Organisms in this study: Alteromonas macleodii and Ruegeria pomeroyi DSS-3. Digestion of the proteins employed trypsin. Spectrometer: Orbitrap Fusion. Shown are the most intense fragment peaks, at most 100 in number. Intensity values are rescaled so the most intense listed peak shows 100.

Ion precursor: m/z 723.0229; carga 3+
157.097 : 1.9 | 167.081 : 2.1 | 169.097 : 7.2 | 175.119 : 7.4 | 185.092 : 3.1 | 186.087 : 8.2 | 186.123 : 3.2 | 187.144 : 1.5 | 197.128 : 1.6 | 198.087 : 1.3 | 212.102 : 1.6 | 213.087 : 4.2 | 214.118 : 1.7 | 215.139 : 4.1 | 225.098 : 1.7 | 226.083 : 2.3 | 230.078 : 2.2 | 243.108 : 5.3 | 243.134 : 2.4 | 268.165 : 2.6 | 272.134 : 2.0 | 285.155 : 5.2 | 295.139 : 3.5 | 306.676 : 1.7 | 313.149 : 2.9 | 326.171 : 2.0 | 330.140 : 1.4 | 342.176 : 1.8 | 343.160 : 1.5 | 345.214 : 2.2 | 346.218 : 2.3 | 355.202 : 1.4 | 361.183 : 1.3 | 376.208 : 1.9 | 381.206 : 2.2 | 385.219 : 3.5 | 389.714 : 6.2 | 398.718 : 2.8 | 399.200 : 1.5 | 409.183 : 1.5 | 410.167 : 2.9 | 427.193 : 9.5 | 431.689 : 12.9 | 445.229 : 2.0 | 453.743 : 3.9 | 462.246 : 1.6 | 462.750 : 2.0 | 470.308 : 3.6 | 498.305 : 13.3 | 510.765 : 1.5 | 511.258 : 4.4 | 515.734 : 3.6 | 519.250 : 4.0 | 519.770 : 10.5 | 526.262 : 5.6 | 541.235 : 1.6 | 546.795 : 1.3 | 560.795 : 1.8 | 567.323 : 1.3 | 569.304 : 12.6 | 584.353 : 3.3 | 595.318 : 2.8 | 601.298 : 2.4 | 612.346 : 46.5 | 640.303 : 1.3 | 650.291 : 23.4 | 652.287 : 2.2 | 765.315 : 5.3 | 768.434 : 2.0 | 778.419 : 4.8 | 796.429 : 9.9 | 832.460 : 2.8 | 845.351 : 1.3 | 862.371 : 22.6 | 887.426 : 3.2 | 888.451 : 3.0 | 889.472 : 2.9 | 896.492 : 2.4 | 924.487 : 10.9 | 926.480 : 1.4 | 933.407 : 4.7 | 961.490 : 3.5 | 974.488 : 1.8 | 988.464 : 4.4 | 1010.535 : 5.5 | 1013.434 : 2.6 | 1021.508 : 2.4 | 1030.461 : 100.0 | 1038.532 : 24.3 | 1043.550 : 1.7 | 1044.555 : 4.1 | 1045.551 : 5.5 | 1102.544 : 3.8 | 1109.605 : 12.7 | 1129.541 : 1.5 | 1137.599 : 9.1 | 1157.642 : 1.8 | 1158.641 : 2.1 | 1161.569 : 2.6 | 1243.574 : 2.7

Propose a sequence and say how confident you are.
1. RDLINPSQNVPAPDMGTGER (99%)

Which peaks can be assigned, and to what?
157.10 [internal-PS-CO], 167.08 [internal-PS-H2O], 169.10 [internal-PA], 175.12 [y1], 185.09 [internal-PS], 186.12 [internal-NV-CO], 197.13 [internal-VP], 212.10 [internal-NP], 213.09 [internal-PD], 214.12 [internal-NV], 243.11 [internal-QN], 268.17 [internal-VPA], 272.13 [b2], 295.14 [internal-PSQ-H2O], 306.68 [b5++], 313.15 [internal-PSQ], 330.14 [internal-SQN], 342.18 [internal-QNV], 355.20 [b6++], 361.18 [y3], 385.22 [b3], 389.71 [b7-H2O++], 398.72 [b7++], 427.19 [internal-NPSQ], 431.69 [y8++], 453.74 [b8-H2O++], 462.75 [b8++], 470.31 [a4], 498.31 [b4], 510.77 [b9-H2O++], 511.26 [b9-NH3++], 515.73 [y10++], 519.25 [y5], 519.77 [b9++], 526.26 [internal-PSQNV], 560.80 [b10-NH3++], 569.30 [b10++], 584.35 [a5], 595.32 [b5-NH3], 612.35 [b5], 650.29 [y6], 765.32 [y7], 768.43 [a7], 778.42 [b7-H2O], 796.43 [b7], 845.35 [y8-NH3], 862.37 [y8], 896.49 [a8], 924.49 [b8], 933.41 [y9], 988.46 [b19-NH3++], 1010.54 [a9], 1013.43 [y10-NH3], 1021.51 [b9-NH3], 1030.46 [y10], 1038.53 [b9], 1109.61 [a10], 1137.60 [b10], 1243.57 [y12]

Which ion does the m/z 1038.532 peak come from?
m/z 1038.532 is b9: the first 9 residues (RDLINPSQN), charge 1+.

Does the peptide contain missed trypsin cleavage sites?
Missed cleavages: 1; C-terminal to R1.